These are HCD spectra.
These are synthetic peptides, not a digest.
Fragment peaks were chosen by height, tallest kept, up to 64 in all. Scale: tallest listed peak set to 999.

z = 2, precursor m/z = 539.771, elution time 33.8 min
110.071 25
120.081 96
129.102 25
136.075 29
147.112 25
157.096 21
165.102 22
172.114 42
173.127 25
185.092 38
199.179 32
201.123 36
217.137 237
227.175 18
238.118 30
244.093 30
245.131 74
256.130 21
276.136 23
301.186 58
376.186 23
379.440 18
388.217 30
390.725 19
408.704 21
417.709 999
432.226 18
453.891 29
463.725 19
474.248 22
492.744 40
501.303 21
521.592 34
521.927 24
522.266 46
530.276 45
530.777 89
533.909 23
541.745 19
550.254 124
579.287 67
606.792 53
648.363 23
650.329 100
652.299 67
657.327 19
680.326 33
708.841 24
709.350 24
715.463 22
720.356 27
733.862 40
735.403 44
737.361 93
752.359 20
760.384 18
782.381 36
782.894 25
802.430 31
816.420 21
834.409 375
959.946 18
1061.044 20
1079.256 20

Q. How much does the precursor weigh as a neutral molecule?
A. Evaluating 2 × (m/z − 1.00728) gives 1077.527 Da.

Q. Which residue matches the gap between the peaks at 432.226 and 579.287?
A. The peaks are 147.061 apart, matching phenylalanine (F) with residue mass 147.068.

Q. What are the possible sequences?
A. MLPSAFEAGR
ID confidence: high, 99%
Competing matches: none close

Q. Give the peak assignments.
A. 120.08 (imm(F)), 157.10 (internal PS-CO), 185.09 (internal PS), 217.14 (a2+), 238.12 (internal PSA-H2O), 245.13 (b2+), 256.13 (internal PSA), 408.70 (y8-H2O++), 417.71 (y8++), 432.23 (y4+), 474.25 (y9++), 579.29 (y5+), 650.33 (y6+), 737.36 (y7+), 834.41 (y8+)